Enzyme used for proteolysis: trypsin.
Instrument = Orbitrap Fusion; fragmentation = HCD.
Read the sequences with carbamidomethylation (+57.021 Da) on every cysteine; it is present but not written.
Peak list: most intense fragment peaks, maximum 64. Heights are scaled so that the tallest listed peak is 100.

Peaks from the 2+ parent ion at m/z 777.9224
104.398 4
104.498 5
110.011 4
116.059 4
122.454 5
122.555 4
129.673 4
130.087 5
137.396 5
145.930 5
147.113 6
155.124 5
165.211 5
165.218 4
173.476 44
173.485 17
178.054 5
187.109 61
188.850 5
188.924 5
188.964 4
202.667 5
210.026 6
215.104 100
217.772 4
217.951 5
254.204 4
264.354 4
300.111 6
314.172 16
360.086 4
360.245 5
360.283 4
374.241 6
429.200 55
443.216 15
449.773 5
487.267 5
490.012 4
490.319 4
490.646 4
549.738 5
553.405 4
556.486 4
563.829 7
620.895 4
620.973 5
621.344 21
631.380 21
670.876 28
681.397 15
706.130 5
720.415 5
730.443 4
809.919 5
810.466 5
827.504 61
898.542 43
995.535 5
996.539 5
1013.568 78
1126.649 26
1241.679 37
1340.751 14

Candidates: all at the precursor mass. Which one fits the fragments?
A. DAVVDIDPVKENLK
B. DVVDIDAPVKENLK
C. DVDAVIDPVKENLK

Option: B; peptide: DVVDIDAPVKENLK. Tally of matched b and y ions: 6 for A, 18 for B and 9 for C.

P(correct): 99%
Explained peaks: 130.087 is y1-NH3, 147.113 is y1, 187.109 is a2, 215.104 is b2, 314.172 is b3, 374.241 is y3, 429.200 is b4, 443.216 is internal-VDID, 449.773 is y8^2, 563.829 is y10^2, 621.344 is y11^2, 631.380 is y5, 670.876 is y12^2, 681.397 is internal-PVKENL, 720.415 is y13^2, 730.443 is y6, 827.504 is y7, 898.542 is y8, 996.539 is y9-NH3, 1013.568 is y9, 1126.649 is y10, 1241.679 is y11, 1340.751 is y12